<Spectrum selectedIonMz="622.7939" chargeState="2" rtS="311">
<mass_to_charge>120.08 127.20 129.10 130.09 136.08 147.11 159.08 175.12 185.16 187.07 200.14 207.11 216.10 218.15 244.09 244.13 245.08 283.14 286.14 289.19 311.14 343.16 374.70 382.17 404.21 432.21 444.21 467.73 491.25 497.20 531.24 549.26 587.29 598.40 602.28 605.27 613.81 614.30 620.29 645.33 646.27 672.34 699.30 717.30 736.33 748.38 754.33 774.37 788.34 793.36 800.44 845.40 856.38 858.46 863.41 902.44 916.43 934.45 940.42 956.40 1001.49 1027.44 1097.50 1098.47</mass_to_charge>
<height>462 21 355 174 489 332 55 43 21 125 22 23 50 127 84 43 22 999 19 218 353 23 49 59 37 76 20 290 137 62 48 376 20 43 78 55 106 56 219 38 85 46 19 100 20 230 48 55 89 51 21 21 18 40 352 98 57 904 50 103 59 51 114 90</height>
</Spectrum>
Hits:
- FYADKESDAAK (0.99)
Modifications: none | Chemical formula: C55H81N13O20 | Monoisotopic mass: 1243.5721 Da | Precursor mass error: +0.9 ppm | Cleavages seen: 10 of 10 | Measured neutral mass: 1243.573 Da | Order not fixed by the main ion series: none
Explained peaks:
| m/z | ion |
|---|---|
| 120.08 | immonium F |
| 129.10 | y1-H2O |
| 130.09 | y1-NH3 |
| 136.08 | immonium Y |
| 147.11 | y1 |
| 159.08 | int(AD-CO) |
| 187.07 | int(AD) |
| 200.14 | y2-H2O |
| 218.15 | y2 |
| 244.13 | int(DK) |
| 283.14 | a2 |
| 289.19 | y3 |
| 311.14 | b2 |
| 374.70 | y7++ |
| 382.17 | b3 |
| 404.21 | y4 |
| 432.21 | y8++ |
| 444.21 | int(ADKE) |
| 467.73 | y9++ |
| 491.25 | y5 |
| 497.20 | b4 |
| 549.26 | y10++ |
| 602.28 | y6-H2O |
| 620.29 | y6 |
| 736.33 | b6-H2O |
| 748.38 | y7 |
| 754.33 | b6 |
| 845.40 | y8-H2O |
| 863.41 | y8 |
| 916.43 | y9-H2O |
| 934.45 | y9 |
| 956.40 | b8 |
| 1027.44 | b9 |
| 1097.50 | y10 |
| 1098.47 | b10 |

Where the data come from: Peptides were produced with trypsin as the protease. The method of fragmentation was HCD.